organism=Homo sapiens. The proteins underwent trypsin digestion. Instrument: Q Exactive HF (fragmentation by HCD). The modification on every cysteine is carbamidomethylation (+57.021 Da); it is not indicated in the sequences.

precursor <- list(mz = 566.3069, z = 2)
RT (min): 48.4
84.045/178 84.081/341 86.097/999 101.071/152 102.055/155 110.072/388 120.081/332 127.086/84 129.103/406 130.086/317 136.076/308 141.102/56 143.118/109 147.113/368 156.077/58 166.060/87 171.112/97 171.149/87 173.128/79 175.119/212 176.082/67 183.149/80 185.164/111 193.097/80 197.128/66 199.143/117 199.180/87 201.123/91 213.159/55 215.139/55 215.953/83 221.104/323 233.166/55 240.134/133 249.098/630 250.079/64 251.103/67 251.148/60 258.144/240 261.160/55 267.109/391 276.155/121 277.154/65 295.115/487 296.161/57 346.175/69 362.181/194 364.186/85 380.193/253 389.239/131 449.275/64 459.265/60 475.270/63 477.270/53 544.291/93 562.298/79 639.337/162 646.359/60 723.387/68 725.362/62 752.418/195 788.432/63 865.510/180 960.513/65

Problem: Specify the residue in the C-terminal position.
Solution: The residue is lysine (K).

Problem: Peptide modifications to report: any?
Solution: No, there is none to report.

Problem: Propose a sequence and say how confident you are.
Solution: EHLLSYLEK - high

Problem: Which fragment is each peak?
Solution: 86.097 [imm. L/I] | 249.098 [b(2)-H2O] | 129.103 [y(1)-H2O] | 267.109 [b(2)] | 110.072 [imm. H] | 147.113 [y(1)] | 84.081 [imm. K-NH3] | 130.086 [y(1)-NH3] | 136.076 [imm. Y] | 380.193 [b(3)] | 258.144 [y(2)-H2O] | 752.418 [y(6)] | 362.181 [b(3)-H2O] | 865.510 [y(7)] | 84.045 [imm. E-H2O] | 639.337 [y(5)] | 102.055 [a(1)] | 389.239 [y(3)] | 276.155 [y(2)] | 201.123 [internal LS] | 364.186 [internal LSY] | 562.298 [b(5)-H2O] | 173.128 [internal LS-CO] | 346.175 [internal LSY-H2O] | 251.103 [internal SY] | 277.154 [internal YL] | 475.270 [b(4)-H2O] | 725.362 [b(6)-H2O] | 251.148 [internal HL] | 477.270 [internal LLSY]